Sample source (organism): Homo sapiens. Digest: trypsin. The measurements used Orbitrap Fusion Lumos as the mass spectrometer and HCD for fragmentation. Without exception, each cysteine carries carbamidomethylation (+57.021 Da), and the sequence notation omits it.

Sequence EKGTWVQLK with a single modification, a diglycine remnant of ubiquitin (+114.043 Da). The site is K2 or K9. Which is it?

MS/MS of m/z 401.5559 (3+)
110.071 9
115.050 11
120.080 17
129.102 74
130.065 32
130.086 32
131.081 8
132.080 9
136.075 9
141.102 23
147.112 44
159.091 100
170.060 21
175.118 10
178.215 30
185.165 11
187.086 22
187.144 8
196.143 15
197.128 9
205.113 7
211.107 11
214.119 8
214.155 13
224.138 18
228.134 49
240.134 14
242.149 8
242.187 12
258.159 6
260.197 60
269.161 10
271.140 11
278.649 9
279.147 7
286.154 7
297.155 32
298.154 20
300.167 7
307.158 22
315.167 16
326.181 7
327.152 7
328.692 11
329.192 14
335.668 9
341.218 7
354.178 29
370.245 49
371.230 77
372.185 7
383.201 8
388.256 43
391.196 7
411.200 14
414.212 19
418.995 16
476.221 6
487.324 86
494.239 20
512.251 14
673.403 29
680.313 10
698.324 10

K2 is the site: EK(+114.04)GTWVQLK. A fit to y1 at 147.112, y2 at 260.197 and y4 at 487.324 is obtained with K2 and not with K9.

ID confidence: very strong, 99%
Peak annotations: {"y1-H2O": 129.102, "y1-NH3": 130.086, "y1": 147.112, "W immonium": 159.091, "internal-QL-CO": 214.155, "internal-VQ": 228.134, "internal-QL": 242.149, "y2-H2O": 242.187, "internal-WV-CO": 258.159, "y2": 260.197, "internal-WV": 286.154, "internal-K(+114.04)G": 300.167, "y5-NH3++": 328.692, "internal-VQL": 341.218, "b2-H2O": 354.178, "y3-H2O": 370.245, "y3-NH3": 371.230, "b2": 372.185, "y3": 388.256, "b3-H2O": 411.200, "internal-WVQ": 414.212, "y4": 487.324, "b4-H2O": 512.251, "y5": 673.403, "b5-H2O": 698.324}